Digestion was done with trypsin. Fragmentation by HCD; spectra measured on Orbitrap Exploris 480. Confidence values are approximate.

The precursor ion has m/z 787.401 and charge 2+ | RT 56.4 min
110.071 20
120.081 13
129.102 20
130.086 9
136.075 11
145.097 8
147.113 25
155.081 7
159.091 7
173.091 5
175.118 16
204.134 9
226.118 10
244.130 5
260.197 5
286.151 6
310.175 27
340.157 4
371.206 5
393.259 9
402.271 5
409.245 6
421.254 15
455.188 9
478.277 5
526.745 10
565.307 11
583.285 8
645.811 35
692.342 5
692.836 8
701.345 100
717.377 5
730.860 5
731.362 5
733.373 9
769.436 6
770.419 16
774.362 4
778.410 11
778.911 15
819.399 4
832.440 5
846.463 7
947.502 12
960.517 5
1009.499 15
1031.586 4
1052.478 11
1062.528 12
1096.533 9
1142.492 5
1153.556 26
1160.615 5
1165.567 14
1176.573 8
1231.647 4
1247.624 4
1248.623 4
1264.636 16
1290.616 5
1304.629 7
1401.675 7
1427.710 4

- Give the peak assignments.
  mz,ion
147.11,y1
310.18,y2
409.25,y3
1009.50,y8
1096.53,y9
1153.56,y10
1290.62,y11
645.81,y11²⁺
730.86,y13²⁺
421.25,b4
478.28,b5
565.31,b6
1052.48,b10
526.75,b10²⁺
1165.57,b11
583.29,b11²⁺
1264.64,b12
1427.71,b13
129.10,y1-H2O
130.09,y1-NH3
393.26,a4
110.07,immonium H
136.08,immonium Y
731.36,y13²⁺ isotope

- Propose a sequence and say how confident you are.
  LGIHGSPTC(+57.02)ELVYK
Confidence: 99%
Lower-ranked matches: nothing close

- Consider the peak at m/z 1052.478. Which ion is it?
  The ion observed at m/z 1052.478 is b10. It represents the first 10 residues (LGIHGSPTCE), charge 1+.

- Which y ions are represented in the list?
  y1, y2, y3, y8, y9, y10, y11 and y13.

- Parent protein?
  Acyl-CoA dehydrogenase (BT_1806, Q8A6S0, Bacteroides thetaiotaomicron), residues 254 to 267; it is shared, with other genes numbering 20.